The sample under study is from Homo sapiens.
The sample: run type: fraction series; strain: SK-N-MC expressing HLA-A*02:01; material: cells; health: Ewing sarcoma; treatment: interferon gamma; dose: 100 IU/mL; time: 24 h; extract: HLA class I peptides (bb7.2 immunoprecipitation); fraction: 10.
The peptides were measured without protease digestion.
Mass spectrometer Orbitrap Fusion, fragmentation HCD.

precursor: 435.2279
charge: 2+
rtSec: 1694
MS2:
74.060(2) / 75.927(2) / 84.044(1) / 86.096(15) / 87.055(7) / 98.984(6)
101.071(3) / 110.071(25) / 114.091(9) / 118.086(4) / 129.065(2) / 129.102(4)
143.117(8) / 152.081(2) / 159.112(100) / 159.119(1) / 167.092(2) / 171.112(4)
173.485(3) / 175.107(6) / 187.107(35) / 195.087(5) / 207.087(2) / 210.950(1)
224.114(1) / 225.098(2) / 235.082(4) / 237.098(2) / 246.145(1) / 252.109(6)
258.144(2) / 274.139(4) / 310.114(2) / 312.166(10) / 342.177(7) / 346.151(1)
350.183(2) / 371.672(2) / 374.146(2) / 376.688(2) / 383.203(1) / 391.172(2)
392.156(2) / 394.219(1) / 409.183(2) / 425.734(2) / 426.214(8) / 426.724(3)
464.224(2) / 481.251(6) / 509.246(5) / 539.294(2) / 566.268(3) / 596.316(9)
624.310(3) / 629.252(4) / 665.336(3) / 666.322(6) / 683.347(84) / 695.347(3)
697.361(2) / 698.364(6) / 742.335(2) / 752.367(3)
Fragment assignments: 118.086 -> y1 +V, 175.107 -> y2 +G, 312.166 -> y3 +H, 426.214 -> y4 +N, 539.294 -> y5 +I, 596.316 -> y6 +G, 683.347 -> y7 +S, 342.177 -> y7++, 187.107 -> b2 +SV, 274.139 -> b3 +S, 695.347 -> b7, 752.367 -> b8 +G, 376.688 -> b8++, 409.183 -> y4-NH3, 665.336 -> y7-H2O, 666.322 -> y7-NH3, 159.112 -> a2, 246.145 -> a3, 143.117 -> internal GI-CO, 167.092 -> internal HG-CO, 171.112 -> internal GI, 195.087 -> internal HG, 224.114 -> internal NH-CO, 252.109 -> internal NH, 258.144 -> internal SGI, 86.096 -> immonium L/I, 87.055 -> immonium N, 110.071 -> immonium H
Best match: SVSGINHGV 99%
Formula: C36H60N12O13
Error: +1.1 ppm
Bond coverage: 7 of 8
Species: Homo sapiens